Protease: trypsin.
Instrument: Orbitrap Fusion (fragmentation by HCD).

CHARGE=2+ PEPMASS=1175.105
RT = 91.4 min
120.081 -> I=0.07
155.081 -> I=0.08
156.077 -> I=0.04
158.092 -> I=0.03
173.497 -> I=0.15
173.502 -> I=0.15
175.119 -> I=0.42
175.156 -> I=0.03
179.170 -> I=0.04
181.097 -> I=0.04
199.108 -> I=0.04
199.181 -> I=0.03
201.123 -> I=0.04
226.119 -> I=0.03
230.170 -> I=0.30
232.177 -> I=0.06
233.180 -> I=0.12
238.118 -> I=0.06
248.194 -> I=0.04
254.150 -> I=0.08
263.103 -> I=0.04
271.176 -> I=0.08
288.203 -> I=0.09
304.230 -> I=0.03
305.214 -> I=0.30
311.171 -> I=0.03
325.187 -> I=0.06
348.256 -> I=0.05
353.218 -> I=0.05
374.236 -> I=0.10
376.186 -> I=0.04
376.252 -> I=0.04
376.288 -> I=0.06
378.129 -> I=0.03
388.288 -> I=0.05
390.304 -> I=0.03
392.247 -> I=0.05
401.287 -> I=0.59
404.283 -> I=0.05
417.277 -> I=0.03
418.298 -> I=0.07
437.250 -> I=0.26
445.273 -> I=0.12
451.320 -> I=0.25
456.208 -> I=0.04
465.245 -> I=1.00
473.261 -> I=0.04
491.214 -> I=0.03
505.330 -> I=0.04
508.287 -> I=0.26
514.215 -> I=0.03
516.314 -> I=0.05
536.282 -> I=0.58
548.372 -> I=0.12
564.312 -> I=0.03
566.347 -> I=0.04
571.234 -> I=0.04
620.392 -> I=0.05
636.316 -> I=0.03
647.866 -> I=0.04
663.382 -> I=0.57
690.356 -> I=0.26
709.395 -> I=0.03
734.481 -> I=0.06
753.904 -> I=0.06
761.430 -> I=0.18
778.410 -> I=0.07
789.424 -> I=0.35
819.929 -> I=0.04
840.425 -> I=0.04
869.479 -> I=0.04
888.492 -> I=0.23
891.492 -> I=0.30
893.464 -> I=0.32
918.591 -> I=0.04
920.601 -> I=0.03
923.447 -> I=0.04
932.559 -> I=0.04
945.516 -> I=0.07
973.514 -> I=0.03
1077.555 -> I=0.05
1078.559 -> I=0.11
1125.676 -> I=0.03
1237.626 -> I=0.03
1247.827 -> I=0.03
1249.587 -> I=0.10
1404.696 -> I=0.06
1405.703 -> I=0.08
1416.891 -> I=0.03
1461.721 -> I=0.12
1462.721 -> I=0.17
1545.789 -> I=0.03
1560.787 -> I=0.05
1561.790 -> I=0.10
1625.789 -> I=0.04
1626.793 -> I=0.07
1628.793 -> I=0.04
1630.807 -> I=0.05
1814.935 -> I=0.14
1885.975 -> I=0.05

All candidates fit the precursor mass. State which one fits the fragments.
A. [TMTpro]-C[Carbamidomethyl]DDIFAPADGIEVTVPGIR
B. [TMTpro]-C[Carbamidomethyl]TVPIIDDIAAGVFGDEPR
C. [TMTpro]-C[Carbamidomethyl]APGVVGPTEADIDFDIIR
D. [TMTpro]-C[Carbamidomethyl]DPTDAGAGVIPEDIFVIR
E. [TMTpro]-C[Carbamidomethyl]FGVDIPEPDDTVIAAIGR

Final answer: C, [TMTpro]-C[Carbamidomethyl]APGVVGPTEADIDFDIIR.

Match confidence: confident
Peak identities: 120.08 -> imm(F), 155.08 -> int. PG, 158.09 -> y1-NH3, 175.12 -> y1, 181.10 -> int. PT-H2O, 199.11 -> int. PT, 226.12 -> int. APG, 254.15 -> int. PGV, 263.10 -> int. DF, 271.18 -> y2-NH3, 288.20 -> y2, 305.21 -> intact tag, 325.19 -> int. APGV, 353.22 -> int. PGVV, 376.19 -> int. IDF, 378.13 -> int. DFD, 401.29 -> y3, 437.25 -> a1, 465.25 -> b1, 491.21 -> int. DIDF, 508.29 -> a2, 514.22 -> int. PTEAD, 516.31 -> y4, 536.28 -> b2, 663.38 -> y5, 690.36 -> b4, 761.43 -> a5, 778.41 -> y6, 789.42 -> b5, 888.49 -> b6, 891.49 -> y7, 945.52 -> b7, 1077.56 -> y9, 1404.70 -> y12, 1405.70 -> y12 13C, 1461.72 -> y13, 1462.72 -> y13 13C, 1560.79 -> y14